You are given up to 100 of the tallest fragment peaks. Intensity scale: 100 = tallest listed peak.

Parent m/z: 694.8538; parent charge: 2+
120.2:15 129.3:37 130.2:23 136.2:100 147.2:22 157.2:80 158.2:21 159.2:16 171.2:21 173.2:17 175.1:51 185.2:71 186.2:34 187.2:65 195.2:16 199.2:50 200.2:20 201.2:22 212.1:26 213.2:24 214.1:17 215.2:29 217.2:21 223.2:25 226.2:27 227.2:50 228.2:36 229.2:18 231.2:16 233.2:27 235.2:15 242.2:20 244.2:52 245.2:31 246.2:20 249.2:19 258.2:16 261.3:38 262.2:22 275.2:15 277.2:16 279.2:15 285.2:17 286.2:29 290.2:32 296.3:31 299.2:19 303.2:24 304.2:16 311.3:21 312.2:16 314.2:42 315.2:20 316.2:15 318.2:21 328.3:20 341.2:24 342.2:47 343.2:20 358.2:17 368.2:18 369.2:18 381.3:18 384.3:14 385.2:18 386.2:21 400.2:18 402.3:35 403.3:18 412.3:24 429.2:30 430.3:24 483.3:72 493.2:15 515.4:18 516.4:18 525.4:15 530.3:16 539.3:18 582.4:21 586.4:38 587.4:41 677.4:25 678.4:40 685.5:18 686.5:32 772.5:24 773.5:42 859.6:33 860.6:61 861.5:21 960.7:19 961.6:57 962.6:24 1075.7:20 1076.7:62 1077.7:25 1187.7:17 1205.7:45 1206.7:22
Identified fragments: 175.1: y1 +R | 303.2: y2 +Q | 402.3: y3 +V | 515.4: y4 +I | 586.4: y5 +A | 685.5: y6 +V | 772.5: y7 +S | 859.6: y8 +S | 960.7: y9 +T | 1075.7: y10 +D | 185.2: b2 +SP | 314.2: b3 +E | 429.2: b4 +D | 530.3: b5 +T | 384.3: y3-H2O | 296.3: b3-H2O | 157.2: a2 | 286.2: a3 or y2-NH3
Sequence: SPEDTSSVAIVQR
Posterior probability: 0.99
Elemental formula: C57H97N17O23
Monoisotopic mass: 1387.6943 Da
Error: -0.9 ppm
Share of listed intensity explained: 21%
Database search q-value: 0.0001
Taxon: Apis mellifera
Order not fixed by the main ion series: S1-P2

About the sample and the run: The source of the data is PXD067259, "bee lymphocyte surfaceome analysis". Sample source (organism): Apis mellifera. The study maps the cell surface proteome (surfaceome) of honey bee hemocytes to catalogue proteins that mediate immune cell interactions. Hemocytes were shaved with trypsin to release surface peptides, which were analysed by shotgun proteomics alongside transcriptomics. Sample details: material: hemocytes; extract: cell-surface tryptic shaving peptides. Proteolysis: trypsin. Instrument and fragmentation method: Orbitrap Exploris 240, HCD. Expect fragment mass errors of up to 0.5 m/z.